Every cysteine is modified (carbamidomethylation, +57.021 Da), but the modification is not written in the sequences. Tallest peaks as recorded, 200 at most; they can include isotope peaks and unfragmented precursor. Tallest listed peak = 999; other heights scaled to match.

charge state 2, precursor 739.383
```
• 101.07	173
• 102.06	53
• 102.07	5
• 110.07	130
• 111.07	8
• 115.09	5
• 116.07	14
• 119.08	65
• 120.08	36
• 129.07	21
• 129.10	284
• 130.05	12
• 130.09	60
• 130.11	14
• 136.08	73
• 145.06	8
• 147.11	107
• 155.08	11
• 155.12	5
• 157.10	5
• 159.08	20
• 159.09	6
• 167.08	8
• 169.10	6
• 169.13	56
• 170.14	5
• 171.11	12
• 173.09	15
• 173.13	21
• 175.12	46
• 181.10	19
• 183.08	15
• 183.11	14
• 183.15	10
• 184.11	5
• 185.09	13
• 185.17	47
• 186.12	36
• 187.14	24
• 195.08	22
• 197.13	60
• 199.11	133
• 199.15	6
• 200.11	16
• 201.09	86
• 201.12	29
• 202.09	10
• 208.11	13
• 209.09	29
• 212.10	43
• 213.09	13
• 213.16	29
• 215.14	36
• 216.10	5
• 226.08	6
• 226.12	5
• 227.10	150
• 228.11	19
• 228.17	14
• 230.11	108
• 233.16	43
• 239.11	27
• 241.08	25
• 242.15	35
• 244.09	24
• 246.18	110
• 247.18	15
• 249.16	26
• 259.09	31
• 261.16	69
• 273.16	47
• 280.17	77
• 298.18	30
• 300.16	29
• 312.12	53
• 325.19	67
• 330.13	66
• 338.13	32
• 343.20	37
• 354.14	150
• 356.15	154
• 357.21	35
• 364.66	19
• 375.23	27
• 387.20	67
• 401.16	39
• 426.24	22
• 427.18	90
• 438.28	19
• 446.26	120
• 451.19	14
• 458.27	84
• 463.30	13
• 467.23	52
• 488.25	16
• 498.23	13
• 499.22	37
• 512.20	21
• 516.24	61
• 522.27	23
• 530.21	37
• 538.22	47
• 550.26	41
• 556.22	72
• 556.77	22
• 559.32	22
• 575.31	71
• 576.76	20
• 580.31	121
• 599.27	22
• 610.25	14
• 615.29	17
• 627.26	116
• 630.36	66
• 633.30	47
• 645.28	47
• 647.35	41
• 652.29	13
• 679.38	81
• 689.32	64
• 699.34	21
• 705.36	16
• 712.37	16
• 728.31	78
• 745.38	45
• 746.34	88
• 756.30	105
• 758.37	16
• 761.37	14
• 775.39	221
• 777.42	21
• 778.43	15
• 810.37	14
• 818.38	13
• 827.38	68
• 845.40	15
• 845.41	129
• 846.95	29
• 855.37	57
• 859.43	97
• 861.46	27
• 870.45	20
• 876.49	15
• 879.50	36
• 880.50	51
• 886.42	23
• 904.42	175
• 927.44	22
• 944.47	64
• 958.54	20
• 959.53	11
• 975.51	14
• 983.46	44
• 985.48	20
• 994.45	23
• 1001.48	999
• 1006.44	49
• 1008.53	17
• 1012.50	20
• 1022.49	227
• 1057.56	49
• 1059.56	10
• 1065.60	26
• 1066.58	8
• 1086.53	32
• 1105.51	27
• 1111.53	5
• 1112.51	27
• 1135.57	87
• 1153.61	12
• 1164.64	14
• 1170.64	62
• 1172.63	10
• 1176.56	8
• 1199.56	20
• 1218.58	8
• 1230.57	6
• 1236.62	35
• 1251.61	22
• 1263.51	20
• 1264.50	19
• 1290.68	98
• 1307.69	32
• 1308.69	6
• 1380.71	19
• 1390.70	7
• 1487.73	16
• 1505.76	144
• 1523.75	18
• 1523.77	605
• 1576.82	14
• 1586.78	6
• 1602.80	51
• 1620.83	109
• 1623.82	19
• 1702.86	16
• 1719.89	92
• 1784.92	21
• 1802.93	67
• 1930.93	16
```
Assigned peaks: {"175.12": "y1 +R", "458.27": "y4 +PVS", "559.32": "y5 +T", "630.36": "y6 +A", "745.38": "y7 +D", "859.43": "y8 +N", "1022.49": "y9 +Y", "1135.57": "y10 +L", "1236.62": "y11 +T", "129.07": "b2 +GA", "242.15": "b3 +L", "343.20": "b4 +T", "325.19": "b4-H2O", "438.28": "b5-H2O", "101.07": "a2", "136.08": "immonium Y", "102.07": "a2 M+1"}
Shortlist: {"GALTLYNDATPVSR": "very likely"}
Calculated monoisotopic mass: 1476.7573 Da
Explained intensity: 11%
Bond coverage: 10 of 13
Protein's organism: Trypanosoma brucei
Observed mass: 1476.751 Da

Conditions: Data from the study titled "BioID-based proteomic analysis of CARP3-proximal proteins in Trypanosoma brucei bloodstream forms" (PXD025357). Sample origin: Trypanosoma brucei. Conditions of this sample: material: cells; time: bloodstream form. Digestion was done with trypsin. The instrument used was Q Exactive. Note that fragments of known charge are reported as if singly charged.